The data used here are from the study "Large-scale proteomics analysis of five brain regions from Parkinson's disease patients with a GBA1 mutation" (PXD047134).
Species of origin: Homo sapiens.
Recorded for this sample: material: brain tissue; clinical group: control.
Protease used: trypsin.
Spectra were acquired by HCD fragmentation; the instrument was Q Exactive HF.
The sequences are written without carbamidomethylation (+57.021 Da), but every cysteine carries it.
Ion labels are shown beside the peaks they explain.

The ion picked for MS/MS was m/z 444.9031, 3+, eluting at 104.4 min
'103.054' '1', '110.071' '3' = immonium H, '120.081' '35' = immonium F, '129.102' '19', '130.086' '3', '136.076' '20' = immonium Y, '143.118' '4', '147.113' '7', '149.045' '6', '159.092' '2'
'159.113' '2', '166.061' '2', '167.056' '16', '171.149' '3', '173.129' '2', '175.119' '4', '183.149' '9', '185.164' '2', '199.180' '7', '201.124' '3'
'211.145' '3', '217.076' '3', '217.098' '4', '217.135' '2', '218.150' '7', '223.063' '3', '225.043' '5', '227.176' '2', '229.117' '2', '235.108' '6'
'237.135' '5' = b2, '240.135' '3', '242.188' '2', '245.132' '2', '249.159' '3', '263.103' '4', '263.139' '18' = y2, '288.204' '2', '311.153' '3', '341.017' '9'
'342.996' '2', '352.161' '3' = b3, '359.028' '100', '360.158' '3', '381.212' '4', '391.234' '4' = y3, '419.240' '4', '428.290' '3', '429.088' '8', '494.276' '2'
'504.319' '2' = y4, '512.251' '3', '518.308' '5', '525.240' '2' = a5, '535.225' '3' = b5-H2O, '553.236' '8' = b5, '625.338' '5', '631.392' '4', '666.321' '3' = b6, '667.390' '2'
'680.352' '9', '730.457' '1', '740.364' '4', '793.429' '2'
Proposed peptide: VHDSNIYIKPF
How sure: 95%
Next best: none found
Calculated mass: 1331.6874 Da
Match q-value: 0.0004
Organism: Homo sapiens
Observed mass: 1331.687 Da
Peptide ends: one end was not made by the enzyme
Stretches of unproven order: V1-H2, S4-N5, P10-F11